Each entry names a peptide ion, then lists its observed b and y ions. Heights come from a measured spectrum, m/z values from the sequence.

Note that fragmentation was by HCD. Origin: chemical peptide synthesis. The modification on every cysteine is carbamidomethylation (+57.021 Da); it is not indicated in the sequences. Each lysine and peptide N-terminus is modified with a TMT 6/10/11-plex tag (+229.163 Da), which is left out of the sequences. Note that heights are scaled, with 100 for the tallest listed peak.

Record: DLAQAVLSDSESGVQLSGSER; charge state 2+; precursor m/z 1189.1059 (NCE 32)
1720.8348/6% y17
1649.7977/11% y16
1601.8220/4% b14
1550.7292/24% y15
1437.6453/26% y14
1358.7001/7% b11
1350.6132/13% y13
1235.5862/61% y12
1229.6575/7% b10
1148.5542/7% y11
1142.6255/38% b9
1027.5985/10% b8
1019.5116/20% y10
940.5665/50% b7
932.4796/12% y9
875.4581/4% y8
827.4824/100% b6
776.3897/13% y7
728.4140/86% b5
657.3769/81% b4
648.3311/12% y6
535.2471/23% y5
529.3184/65% b3
458.2812/41% b2
448.2150/13% y4
391.1936/5% y3
345.1971/60% b1
304.1616/3% y2
175.1190/26% y1

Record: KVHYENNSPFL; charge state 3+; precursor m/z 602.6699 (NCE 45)
823.5554/4% b3
715.8932/2% b8(2+)
686.4965/7% b2
672.3773/15% b7(2+)
615.3558/28% b6(2+)
587.4281/15% b1
558.3343/29% b5(2+)
493.8130/23% b4(2+)
412.2813/100% b3(2+)
376.2231/5% y3
343.7519/17% b2(2+)
294.2177/7% b1(2+)
279.1703/12% y2
132.1019/5% y1

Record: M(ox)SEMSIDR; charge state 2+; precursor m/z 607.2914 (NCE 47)
837.3771/12% y7
811.3527/1% b5
750.3451/14% y6
724.3207/2% b4
621.3025/15% y5
593.2802/4% b3
490.2620/5% y4
403.2299/5% y3
377.2056/2% b1
290.1459/6% y2
175.1190/100% y1

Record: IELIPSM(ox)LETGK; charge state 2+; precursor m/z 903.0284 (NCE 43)
776.4716/3% y5
698.4650/17% b4
663.3875/5% y4
585.3809/55% b3
534.3448/16% y3
472.2969/100% b2
433.2972/20% y2
376.2757/11% y1
343.2543/28% b1

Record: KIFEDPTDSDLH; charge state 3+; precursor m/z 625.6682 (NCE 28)
1091.6501/4% b5
976.6232/1% b4
860.4639/24% b11(2+)
803.9219/100% b10(2+)
784.3472/12% y7
746.4084/4% b9(2+)
702.8924/27% b8(2+)
700.5121/1% b2
645.3789/6% b7(2+)
594.8551/2% b6(2+)
587.4281/2% b1
586.2467/1% y5
546.3287/88% b5(2+)
488.8152/7% b4(2+)
471.2198/6% y4
424.2939/3% b3(2+)
384.1878/2% y3
350.7597/3% b2(2+)
294.2177/2% b1(2+)
269.1608/31% y2
156.0768/75% y1

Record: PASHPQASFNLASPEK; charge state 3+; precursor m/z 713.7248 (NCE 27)
1292.7048/3% y10
1266.6428/1% b10
1221.6677/4% y9
1134.6356/4% y8
1005.5315/2% b8
987.5672/10% y7
918.4995/2% b7
873.5243/11% y6
847.4623/3% b6
769.4017/28% b13(2+)
760.4402/67% y5
759.4117/19% y12(2+)
725.8857/58% b12(2+)
690.3671/100% b11(2+)
689.4031/74% y4
633.8251/94% b10(2+)
622.3510/44% b4
602.3711/88% y3
576.8036/13% b9(2+)
505.3183/5% y2
503.2694/22% b8(2+)
485.2921/4% b3
459.7534/28% b7(2+)
424.2348/24% b6(2+)
398.2601/2% b2
376.2757/12% y1
345.2052/7% y4(2+)
311.6791/3% b4(2+)
301.6892/13% y3(2+)

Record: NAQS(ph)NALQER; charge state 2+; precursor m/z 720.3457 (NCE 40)
730.3842/17% y6
616.3413/15% y5
545.3042/11% y4
543.3088/23% b3
432.2201/12% y3
415.2502/44% b2
344.2131/64% b1
304.1616/14% y2
175.1190/100% y1

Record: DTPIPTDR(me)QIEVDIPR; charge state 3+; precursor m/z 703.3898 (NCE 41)
969.5364/18% y8
967.5253/3% b15(2+)
882.4861/6% y15(2+)
862.4568/33% b13(2+)
841.4778/10% y7
831.9623/3% y14(2+)
755.4092/24% b11(2+)
728.3937/9% y6
726.8939/5% y12(2+)
690.8879/3% b10(2+)
656.3817/41% b4
627.8437/9% y10(2+)
599.3511/11% y5
570.3302/30% y9(2+)
543.2976/3% b3
500.2827/11% y4
446.2448/47% b2
385.2558/100% y3
345.1971/55% b1
272.1717/34% y2
175.1190/55% y1